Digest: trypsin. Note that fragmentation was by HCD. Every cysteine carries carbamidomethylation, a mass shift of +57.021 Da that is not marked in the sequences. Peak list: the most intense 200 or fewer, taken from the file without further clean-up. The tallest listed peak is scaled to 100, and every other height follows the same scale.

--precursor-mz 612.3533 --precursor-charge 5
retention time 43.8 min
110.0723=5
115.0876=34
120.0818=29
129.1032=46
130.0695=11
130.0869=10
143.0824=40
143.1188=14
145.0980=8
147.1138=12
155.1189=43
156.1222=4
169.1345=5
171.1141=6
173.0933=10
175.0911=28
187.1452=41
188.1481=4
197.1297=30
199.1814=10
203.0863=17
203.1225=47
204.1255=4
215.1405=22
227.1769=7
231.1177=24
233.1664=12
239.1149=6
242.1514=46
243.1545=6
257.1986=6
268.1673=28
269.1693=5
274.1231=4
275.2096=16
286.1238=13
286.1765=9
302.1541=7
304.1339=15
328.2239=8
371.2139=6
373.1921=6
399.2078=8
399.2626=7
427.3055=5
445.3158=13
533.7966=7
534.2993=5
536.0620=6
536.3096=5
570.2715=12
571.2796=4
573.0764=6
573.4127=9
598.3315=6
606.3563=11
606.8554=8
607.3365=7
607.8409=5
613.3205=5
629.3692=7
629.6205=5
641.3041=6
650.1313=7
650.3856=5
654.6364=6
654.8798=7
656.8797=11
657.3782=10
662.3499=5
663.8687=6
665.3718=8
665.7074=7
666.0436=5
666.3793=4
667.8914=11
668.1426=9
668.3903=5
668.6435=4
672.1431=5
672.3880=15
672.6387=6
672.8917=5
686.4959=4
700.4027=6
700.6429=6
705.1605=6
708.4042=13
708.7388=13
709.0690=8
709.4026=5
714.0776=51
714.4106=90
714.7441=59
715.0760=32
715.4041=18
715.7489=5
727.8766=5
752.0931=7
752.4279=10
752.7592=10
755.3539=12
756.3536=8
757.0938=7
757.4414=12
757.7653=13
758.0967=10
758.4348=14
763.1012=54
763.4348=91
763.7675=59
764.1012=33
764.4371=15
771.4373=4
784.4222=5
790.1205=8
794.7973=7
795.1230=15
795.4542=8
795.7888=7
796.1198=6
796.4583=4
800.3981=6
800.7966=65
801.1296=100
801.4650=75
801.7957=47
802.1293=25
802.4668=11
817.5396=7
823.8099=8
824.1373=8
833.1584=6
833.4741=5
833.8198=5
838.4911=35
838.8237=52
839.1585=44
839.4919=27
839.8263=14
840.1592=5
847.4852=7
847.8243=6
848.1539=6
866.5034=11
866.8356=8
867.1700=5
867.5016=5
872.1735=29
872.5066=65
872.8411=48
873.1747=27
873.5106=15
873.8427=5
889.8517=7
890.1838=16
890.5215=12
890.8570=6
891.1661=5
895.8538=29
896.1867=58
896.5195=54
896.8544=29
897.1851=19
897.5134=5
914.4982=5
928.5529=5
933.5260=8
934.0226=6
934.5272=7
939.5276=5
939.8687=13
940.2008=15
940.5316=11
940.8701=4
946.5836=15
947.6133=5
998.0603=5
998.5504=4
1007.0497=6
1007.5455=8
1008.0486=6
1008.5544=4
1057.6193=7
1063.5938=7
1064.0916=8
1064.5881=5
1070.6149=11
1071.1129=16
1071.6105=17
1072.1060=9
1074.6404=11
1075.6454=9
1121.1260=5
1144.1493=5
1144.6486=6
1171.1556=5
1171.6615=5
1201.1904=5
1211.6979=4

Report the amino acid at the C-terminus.
K, lysine.

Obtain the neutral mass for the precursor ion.
The value is 3056.730 Da, the product of (m/z − 1.00728) and 5.

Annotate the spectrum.
y1	147.1138
y2	275.2096
y4	445.3158
y5	573.4127
y6	686.4959
y7	817.5396
y8	946.5836
y9	1074.6404
y10	1211.6979
y10++	606.3563
y11++	656.8797
y18++	1070.6149
y18+++	714.0776
y19++	1144.1493
y19+++	763.1012
y20+++	800.7966
y21+++	838.4911
y22+++	872.1735
y23+++	895.8538
y24+++	939.5276
b2	143.0824
b3	242.1514
b4	373.1921
y1-H2O	129.1032
y1-NH3	130.0869
y2-H2O	257.1986
y4-H2O	427.3055
y9-NH3	1057.6193
a2	115.0876
internal ATL-H2O	268.1673
internal MAT-H2O	286.1238
internal ATL	286.1765
internal AVM	302.1541
internal MAT	304.1339
internal TLL	328.2239
internal ATLL	399.2626
immonium H	110.0723
immonium F	120.0818
b3 13C	243.1545
internal ATL-H2O 13C	269.1693
y10++ 13C	606.8554
y11++ 13C	657.3782
y18+++ 13C	714.4106
y18+++ 13C2	714.7441
y18+++ 13C3	715.0760
y19+++ 13C	763.4348
y19+++ 13C2	763.7675
y19+++ 13C3	764.1012
y20+++ 13C	801.1296
y20+++ 13C2	801.4650
y20+++ 13C3	801.7957
y21+++ 13C	838.8237
y21+++ 13C2	839.1585
y21+++ 13C3	839.4919
y22+++ 13C	872.5066
y22+++ 13C2	872.8411
y22+++ 13C3	873.1747
y23+++ 13C	896.1867
y23+++ 13C2	896.5195
y23+++ 13C3	896.8544
y24+++ 13C	939.8687
y24+++ 13C2	940.2008
y24+++ 13C3	940.5316
y18++ 13C	1071.1129
y18++ 13C2	1071.6105
y18++ 13C3	1072.1060
y9 13C	1075.6454
y19++ 13C	1144.6486

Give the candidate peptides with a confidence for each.
AAVMATLLFPGREFKITHQEMIKGIKK
Estimated confidence: near certain, 99%

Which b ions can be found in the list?
b2, b3 and b4.

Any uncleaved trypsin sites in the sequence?
Yes: after R12, K15, K23 and K26 (4 in all).

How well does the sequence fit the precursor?
The calculated m/z equals 612.3479; accordingly, the error equals +8.8 ppm.